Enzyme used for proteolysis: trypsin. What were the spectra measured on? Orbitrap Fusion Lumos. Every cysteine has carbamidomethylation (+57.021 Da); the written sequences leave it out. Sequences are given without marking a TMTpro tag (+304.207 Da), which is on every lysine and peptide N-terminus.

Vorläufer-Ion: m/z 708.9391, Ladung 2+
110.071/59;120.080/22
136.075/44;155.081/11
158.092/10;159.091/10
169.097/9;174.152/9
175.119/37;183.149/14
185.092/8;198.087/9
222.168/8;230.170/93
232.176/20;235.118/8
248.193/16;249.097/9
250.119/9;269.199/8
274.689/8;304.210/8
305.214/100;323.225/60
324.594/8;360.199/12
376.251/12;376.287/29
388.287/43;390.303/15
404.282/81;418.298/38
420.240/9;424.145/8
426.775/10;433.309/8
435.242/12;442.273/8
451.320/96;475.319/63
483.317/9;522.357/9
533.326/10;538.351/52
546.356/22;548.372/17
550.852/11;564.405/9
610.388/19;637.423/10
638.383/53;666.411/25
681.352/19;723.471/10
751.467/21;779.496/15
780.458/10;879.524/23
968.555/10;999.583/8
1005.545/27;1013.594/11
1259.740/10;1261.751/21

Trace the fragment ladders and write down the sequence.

Precursor (2+) at m/z 708.9391: neutral mass 1415.864 Da.

Starting from water plus a proton (19.018), the y series reads from the C-terminus:
y1 451.320: +432.302 = K(+304.21)
y2 538.351: +87.031 = S
y3 666.411: +128.060 = Q
y4 779.496: +113.085 = L/I
y6 1013.594: +234.098 = perhaps A + Y, or F + S, or H + P (order unknown)
What remains between the final y ion and the whole peptide (MH+)? 403.28 = V with the terminal +304.21

b ladder (N-terminus first), start = proton (1.007):
b1 404.282: +403.275 = V with the terminal +304.21
b2 475.319: +71.037 = A
b3 638.383: +163.064 = Y
b4 751.467: +113.084 = L/I
b5 879.524: +128.057 = Q
The gap from the last b ion to the whole peptide (MH+, less water) is 519.34, which corresponds to perhaps K(+304.21) + S (order unknown)

Peptide matched to the spectrum: VAYLQSK, computed mass 1415.863 Da. Telling L from I takes more than these masses.

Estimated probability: 98%
Fragment matches: 136.075 (imm(Y)) | 305.214 (whole tag) | 376.287 (a1) | 404.282 (b1) | 433.309 (y1-H2O) | 451.320 (y1) | 475.319 (b2) | 538.351 (y2) | 610.388 (a3) | 638.383 (b3) | 666.411 (y3) | 723.471 (a4) | 751.467 (b4) | 779.496 (y4) | 879.524 (b5) | 1013.594 (y6)